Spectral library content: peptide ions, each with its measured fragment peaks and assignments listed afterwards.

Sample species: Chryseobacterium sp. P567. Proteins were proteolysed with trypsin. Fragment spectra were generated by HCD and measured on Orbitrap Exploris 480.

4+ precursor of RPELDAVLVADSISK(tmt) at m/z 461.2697
136.076 | 80
143.118 | 44 AV-CO internal
171.113 | 63 AV internal
173.128 | 34
185.165 | 137 VL-CO internal
187.071 | 40 DA internal
202.078 | 120
203.066 | 33 DS internal
213.160 | 95 VL internal
230.170 | 79 whole tag
232.158 | 58 y(2) 2+
254.162 | 42 b(2)
256.093 | 27 ADS-H2O internal
274.104 | 44 ADS internal
286.140 | 55 DAV internal
376.276 | 340 y(1)
383.204 | 51 b(3)
391.215 | 25 b(7) 2+
430.250 | 28
447.756 | 26 b(8) 2+
463.308 | 999 y(2)
489.361 | 28
496.288 | 25 b(4)
529.318 | 70
576.392 | 116 y(3)
611.315 | 300 b(5)
654.357 | 27 a(6)
663.424 | 54 y(4)
682.352 | 297 b(6)
692.381 | 78
693.385 | 92
753.426 | 79 a(7)
778.451 | 52 y(5)
780.362 | 26
781.421 | 301 b(7)
806.467 | 29
849.487 | 71 y(6)
866.508 | 48 a(8)
894.504 | 236 b(8)
993.571 | 35 b(9)
Probability correct: 99%

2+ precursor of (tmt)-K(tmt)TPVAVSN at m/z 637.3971
133.061 | 102 y(1)
202.077 | 143
203.066 | 69 y(2)-NH3
220.093 | 164 y(2)
230.170 | 86 whole tag
294.218 | 26
330.744 | 61
344.742 | 136
371.254 | 32
428.804 | 307
442.308 | 22
442.802 | 431 b(4) 2+
456.323 | 34
464.323 | 177
478.320 | 999 b(5) 2+
513.857 | 154
527.854 | 484 b(6) 2+
549.372 | 22
557.373 | 38
562.364 | 29 b(7)-H2O 2+
571.371 | 233 b(7) 2+
580.377 | 64
587.427 | 82 b(1)
606.872 | 25
615.382 | 36
619.879 | 22
628.391 | 44 parent-H2O 2+
628.884 | 334 parent-NH3 2+
688.476 | 71 b(2)
856.601 | 35 a(4)
884.594 | 73 b(4)
897.578 | 24
927.637 | 26 a(5)
955.632 | 163 b(5)
1054.701 | 58 b(6)
1099.634 | 38
1101.650 | 21
1115.658 | 39
1116.663 | 69
1119.669 | 41
Probability correct: 99%

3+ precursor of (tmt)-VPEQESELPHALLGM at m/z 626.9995
110.071 | 533 imm H
113.071 | 190
120.081 | 176
133.032 | 157
136.076 | 115
150.058 | 567 y(1)
159.077 | 145
161.075 | 142
179.048 | 125
202.078 | 581
207.080 | 362 y(2)
207.124 | 223 PH-CO internal
230.170 | 330 whole tag
235.119 | 461 PH internal
253.093 | 232
278.171 | 92
301.244 | 158 a(1)
306.157 | 190 PHA internal
329.239 | 999 b(1)
348.168 | 93
366.178 | 265
376.162 | 126
376.277 | 184
406.722 | 105
419.241 | 190 LPHA internal
489.360 | 103
527.340 | 112 a(3)
532.324 | 158 PHALL internal
555.334 | 635 b(3)
572.360 | 92
598.304 | 87
683.393 | 319 b(4)
688.356 | 313 b(10) 2+
701.440 | 151
723.875 | 176 b(11) 2+
738.398 | 148 y(7)
765.445 | 152
812.433 | 117 b(5)
1028.509 | 238 b(7)
1141.594 | 309 b(8)
Probability correct: 99%